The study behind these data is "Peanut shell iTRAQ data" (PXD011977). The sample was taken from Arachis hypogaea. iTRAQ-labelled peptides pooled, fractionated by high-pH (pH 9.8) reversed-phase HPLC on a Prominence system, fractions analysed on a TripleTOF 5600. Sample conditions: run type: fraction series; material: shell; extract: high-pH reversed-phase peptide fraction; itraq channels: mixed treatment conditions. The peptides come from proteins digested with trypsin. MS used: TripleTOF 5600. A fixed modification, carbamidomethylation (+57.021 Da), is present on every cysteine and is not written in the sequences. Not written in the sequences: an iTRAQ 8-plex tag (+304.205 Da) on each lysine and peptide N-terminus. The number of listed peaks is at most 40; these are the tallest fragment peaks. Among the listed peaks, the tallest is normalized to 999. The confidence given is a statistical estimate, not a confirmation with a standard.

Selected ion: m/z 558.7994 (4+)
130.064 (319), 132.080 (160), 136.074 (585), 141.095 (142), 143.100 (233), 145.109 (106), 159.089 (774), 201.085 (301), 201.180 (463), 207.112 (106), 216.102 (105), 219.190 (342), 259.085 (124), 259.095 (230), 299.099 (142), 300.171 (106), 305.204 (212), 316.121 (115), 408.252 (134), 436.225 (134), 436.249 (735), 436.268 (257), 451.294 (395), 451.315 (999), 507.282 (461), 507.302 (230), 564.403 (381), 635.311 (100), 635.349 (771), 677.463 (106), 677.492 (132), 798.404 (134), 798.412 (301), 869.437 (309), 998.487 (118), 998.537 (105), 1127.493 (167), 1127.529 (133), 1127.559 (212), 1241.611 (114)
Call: MAQYAEELWELLK
Match confidence: 99%
Mods: only the fixed ones
Chemical formula: C89[13C]14H162N22[15N]2O28S
Error: -19.5 ppm
Share of listed intensity explained: 59%
Bond coverage: 10 of 12
Source protein: Ferredoxin--NADP reductase, chloroplastic (Ahy_Scaffold1g107112, A0A444WUG6)
Protein's organism: Arachis hypogaea
Neutral mass: 2231.168 Da
Marked peaks:
451.315: y1 +K
564.403: y2 +L
677.492: y3 +L
436.249: b1 +M
507.282: b2 +A
635.349: b3 +Q
798.412: b4 +Y
869.437: b5 +A
998.487: b6 +E
1127.529: b7 +E
408.252: a1
201.085: int(AE)
259.095: int(EE)
300.171: int(LW)
136.074: immonium Y
159.089: immonium W